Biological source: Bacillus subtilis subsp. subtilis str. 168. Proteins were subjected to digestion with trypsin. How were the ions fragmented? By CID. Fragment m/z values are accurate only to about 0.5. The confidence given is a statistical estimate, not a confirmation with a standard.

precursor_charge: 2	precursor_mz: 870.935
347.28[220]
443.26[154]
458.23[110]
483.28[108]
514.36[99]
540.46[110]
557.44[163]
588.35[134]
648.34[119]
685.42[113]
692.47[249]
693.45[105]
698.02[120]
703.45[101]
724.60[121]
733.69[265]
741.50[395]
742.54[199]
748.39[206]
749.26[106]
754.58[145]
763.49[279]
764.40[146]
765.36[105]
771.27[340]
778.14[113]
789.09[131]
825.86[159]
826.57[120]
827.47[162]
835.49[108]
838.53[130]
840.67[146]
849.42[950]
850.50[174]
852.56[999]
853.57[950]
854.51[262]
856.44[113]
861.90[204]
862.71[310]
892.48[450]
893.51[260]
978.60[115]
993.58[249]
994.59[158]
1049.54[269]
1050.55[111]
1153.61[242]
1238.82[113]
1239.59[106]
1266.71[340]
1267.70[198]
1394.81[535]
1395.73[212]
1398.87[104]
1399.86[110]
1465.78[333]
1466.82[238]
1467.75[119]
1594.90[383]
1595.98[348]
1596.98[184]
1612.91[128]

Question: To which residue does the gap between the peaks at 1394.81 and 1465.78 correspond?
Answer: Spacing 70.97 -> alanine (A), residue mass 71.04.

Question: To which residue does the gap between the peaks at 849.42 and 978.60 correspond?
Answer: Gap 129.18: glutamate (E), residue mass 129.04.

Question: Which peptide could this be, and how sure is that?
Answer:
  SVRTTFAETC[Carbamidomethyl]LQAEK	confident, 99%

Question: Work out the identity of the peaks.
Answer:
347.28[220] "y3"
443.26[154] "unknown"
458.23[110] "unknown"
483.28[108] "unknown"
514.36[99] "unknown"
540.46[110] "unknown"
557.44[163] "unknown"
588.35[134] "y5"
648.34[119] "unknown"
685.42[113] "unknown"
692.47[249] "b6"
693.45[105] "b6 13C"
698.02[120] "b12^2"
703.45[101] "unknown"
724.60[121] "unknown"
733.69[265] "unknown"
741.50[395] "unknown"
742.54[199] "unknown"
748.39[206] "y6"
749.26[106] "y6 13C"
754.58[145] "unknown"
763.49[279] "b7"
764.40[146] "b7 13C"
765.36[105] "unknown"
771.27[340] "unknown"
778.14[113] "y13^2"
789.09[131] "unknown"
825.86[159] "unknown"
826.57[120] "unknown"
827.47[162] "y14^2"
835.49[108] "unknown"
838.53[130] "unknown"
840.67[146] "unknown"
849.42[950] "y7"
850.50[174] "y7 13C"
852.56[999] "unknown"
853.57[950] "unknown"
854.51[262] "unknown"
856.44[113] "unknown"
861.90[204] "precursor-H2O^2"
862.71[310] "unknown"
892.48[450] "b8"
893.51[260] "b8 13C"
978.60[115] "y8"
993.58[249] "b9"
994.59[158] "b9 13C"
1049.54[269] "y9"
1050.55[111] "y9 13C"
1153.61[242] "b10"
1238.82[113] "unknown"
1239.59[106] "unknown"
1266.71[340] "b11"
1267.70[198] "b11 13C"
1394.81[535] "b12"
1395.73[212] "b12 13C"
1398.87[104] "y12"
1399.86[110] "y12 13C"
1465.78[333] "b13"
1466.82[238] "b13 13C"
1467.75[119] "unknown"
1594.90[383] "b14"
1595.98[348] "b14 13C"
1596.98[184] "unknown"
1612.91[128] "unknown"

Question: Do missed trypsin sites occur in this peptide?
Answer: 1, on the C-terminal side of R3.